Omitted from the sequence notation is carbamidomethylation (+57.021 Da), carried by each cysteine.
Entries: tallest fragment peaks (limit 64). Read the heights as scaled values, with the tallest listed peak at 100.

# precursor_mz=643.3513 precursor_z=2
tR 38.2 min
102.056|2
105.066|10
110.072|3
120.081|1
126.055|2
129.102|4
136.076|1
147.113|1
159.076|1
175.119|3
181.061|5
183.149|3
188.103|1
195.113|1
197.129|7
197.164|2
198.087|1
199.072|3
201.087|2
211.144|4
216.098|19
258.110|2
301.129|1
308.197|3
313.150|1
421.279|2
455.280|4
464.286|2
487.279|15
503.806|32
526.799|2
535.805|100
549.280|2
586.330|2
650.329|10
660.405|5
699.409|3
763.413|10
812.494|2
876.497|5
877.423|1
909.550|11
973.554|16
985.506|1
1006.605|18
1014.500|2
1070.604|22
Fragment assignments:
m/z 175.119: y1
m/z 549.280: y4
m/z 650.329: y5
m/z 763.413: y6
m/z 876.497: y7
m/z 973.554: y8
m/z 487.279: y8²⁺
m/z 1070.604: y9
m/z 535.805: y9²⁺
m/z 216.098: b2
m/z 313.150: b3
m/z 586.330: y5-CH4SO
m/z 812.494: y7-CH4SO
m/z 909.550: y8-CH4SO
m/z 455.280: y8-CH4SO²⁺
m/z 1006.605: y9-CH4SO
m/z 503.806: y9-CH4SO²⁺
m/z 526.799: y9-H2O²⁺
m/z 198.087: b2-H2O
m/z 199.072: b2-NH3
m/z 188.103: a2
m/z 183.149: internal PL-CO
m/z 195.113: internal PP
m/z 211.144: internal PL
m/z 308.197: internal PPL
m/z 421.279: internal PPLL
Proposed sequence: SQPPLLTQM(ox)VR (0.99)
PTMs: oxidation on M9
Elemental formula: C55H96N16O17S
Theoretical neutral mass: 1284.6860 Da
Precursor error: +1.6 ppm
Cleavages seen: 7 of 10
Species: Sordaria macrospora
Measured neutral mass: 1284.688 Da
Order taken from the database: S1-Q2, Q8-V10

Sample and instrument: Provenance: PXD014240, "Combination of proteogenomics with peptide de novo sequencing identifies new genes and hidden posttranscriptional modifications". The sample is from Sordaria macrospora. Experimental condition: strain: R19027 (wild type); genotype: wild type; genome: PRJNA391581; material: mycelium; time: 7 days; medium: BMM liquid medium; method: trypsin digestion, pH 8. The proteins underwent trypsin digestion.